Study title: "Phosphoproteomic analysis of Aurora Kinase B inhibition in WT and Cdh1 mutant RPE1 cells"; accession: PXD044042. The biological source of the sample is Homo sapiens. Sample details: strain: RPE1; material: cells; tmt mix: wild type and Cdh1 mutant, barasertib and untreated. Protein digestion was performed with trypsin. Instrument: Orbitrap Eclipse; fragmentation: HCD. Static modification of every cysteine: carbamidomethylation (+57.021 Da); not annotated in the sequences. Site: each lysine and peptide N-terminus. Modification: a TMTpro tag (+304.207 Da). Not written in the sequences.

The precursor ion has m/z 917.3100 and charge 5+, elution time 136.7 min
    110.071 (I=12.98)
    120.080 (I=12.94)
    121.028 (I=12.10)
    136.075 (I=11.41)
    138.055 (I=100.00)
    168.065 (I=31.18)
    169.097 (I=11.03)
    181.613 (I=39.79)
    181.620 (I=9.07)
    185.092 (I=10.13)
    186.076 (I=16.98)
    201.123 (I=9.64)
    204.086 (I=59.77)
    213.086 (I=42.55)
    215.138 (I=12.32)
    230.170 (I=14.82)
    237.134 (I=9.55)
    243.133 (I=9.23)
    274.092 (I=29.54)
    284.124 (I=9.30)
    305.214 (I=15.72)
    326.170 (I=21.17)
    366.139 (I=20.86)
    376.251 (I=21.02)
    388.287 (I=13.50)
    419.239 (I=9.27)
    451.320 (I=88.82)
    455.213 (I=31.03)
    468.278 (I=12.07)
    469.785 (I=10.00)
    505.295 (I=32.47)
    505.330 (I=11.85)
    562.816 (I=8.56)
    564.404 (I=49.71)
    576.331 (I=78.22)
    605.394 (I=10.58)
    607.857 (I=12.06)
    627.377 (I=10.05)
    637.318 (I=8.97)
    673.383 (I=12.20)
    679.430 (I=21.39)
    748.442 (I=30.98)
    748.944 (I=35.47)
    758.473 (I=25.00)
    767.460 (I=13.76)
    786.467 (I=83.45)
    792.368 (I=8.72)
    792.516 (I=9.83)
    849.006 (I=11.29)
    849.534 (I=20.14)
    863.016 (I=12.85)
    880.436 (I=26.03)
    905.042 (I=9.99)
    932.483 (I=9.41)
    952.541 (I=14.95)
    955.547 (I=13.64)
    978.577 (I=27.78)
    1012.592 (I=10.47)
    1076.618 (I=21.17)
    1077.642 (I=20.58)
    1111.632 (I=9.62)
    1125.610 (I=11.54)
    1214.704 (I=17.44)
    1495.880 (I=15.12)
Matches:
1) AEAPLPS[Phospho]PKLEGELQAPDLELSLPAIHVEGLDIK (99%)
Formula: C186[13C]21H341N42[15N]6O64P
Monoisotopic mass: 4581.5168 Da
Mass error: -0.7 ppm
Matched intensity: 60%
Bonds covered: 15 of 33
Observed mass: 4581.514 Da
Order not shown by the fragments: P6-E20, L21-L23, P24-I26
Identified fragments: 110.071: imm(H); 169.097: int AP; 185.092: int PD-CO; 201.123: int LS; 213.086: int PD; 215.138: int LE-CO; 237.134: int HV; 243.133: int LE; 284.124: int APD; 305.214: whole tag; 326.170: int PDL; 376.251: b1; 419.239: int PAIH; 451.320: y1; 455.213: int PDLE; 505.295: b2; 564.404: y2; 576.331: b3; 607.857: y8++; 673.383: b4; 679.430: y3; 748.442: y11++; 748.944: y11++ isotope; 758.473: a5; 786.467: b5; 792.516: y4; 849.534: y5; 905.042: y14++; 952.541: b7-H3PO4; 955.547: b13-H3PO4++; 978.577: y6; 1077.642: y7; 1111.632: b16-H3PO4++; 1214.704: y8; 1495.880: y11